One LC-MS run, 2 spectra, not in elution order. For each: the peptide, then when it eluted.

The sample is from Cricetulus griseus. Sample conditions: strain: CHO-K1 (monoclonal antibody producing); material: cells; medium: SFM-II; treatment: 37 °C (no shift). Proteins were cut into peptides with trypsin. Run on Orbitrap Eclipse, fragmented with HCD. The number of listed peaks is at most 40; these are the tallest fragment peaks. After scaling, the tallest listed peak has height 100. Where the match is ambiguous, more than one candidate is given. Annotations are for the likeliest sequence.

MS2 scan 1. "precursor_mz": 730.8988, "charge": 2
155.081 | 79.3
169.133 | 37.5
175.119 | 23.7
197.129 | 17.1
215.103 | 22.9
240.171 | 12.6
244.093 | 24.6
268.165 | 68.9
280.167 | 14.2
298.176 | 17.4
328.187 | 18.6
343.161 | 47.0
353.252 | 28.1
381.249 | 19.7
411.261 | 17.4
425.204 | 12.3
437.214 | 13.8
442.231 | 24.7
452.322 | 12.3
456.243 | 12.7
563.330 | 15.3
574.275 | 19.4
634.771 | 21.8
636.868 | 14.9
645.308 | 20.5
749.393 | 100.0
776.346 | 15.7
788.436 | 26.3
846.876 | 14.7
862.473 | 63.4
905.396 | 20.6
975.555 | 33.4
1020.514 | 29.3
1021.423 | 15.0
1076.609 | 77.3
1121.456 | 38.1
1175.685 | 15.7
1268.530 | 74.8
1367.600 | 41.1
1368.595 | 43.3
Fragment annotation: 175.119 (y1 +R), 563.330 (y5), 749.393 (y7 +GE), 862.473 (y8 +I), 975.555 (y9 +L), 1076.609 (y10 +T), 1175.685 (y11 +V), 636.868 (y12^2 +P), 280.167 (int. PVT-H2O), 298.176 (int. PVT), 411.261 (int. PVTL)
Assignment: GMPVTLIGEAVFAR 99%
RT (min): 112.5

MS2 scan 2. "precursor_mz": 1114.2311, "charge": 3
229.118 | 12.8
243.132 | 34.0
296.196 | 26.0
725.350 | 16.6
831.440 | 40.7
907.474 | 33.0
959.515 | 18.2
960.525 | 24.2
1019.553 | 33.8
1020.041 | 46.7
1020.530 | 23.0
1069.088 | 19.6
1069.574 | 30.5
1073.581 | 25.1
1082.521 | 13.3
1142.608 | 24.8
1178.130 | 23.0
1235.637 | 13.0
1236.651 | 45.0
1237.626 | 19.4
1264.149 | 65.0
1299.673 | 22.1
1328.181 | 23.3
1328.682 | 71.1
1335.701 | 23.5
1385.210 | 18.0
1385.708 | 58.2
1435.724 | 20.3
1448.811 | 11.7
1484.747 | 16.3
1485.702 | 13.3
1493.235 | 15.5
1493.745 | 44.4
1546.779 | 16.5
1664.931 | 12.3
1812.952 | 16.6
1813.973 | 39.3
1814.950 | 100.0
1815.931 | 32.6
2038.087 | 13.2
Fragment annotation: 831.440 (y7), 1073.581 (y9 +NK), 1236.651 (y10 +Y), 1335.701 (y11 +V), 1448.811 (y12 +L), 2038.087 (y18), 1019.553 (y18^2), 1069.088 (y19^2 +V), 1142.608 (y20^2 +F), 1178.130 (y21^2 +A), 1235.637 (y22^2 +D), 1264.149 (y23^2 +G), 1299.673 (y24^2 +A), 1328.181 (y25^2 +G), 1385.210 (y26^2 +N), 1435.724 (y27^2 +T), 1493.235 (y28^2 +D), 243.132 (b2 +EI), 1484.747 (y28-NH3^2), 725.350 (b7-H2O), 229.118 (int. ID), 1328.682 (y25^2 isotope), 1493.745 (y28^2 isotope)
Assignment: EIIDTNGAGDAFVGGFLSQLVYNKPLTECIR 99%
RT (min): 134.7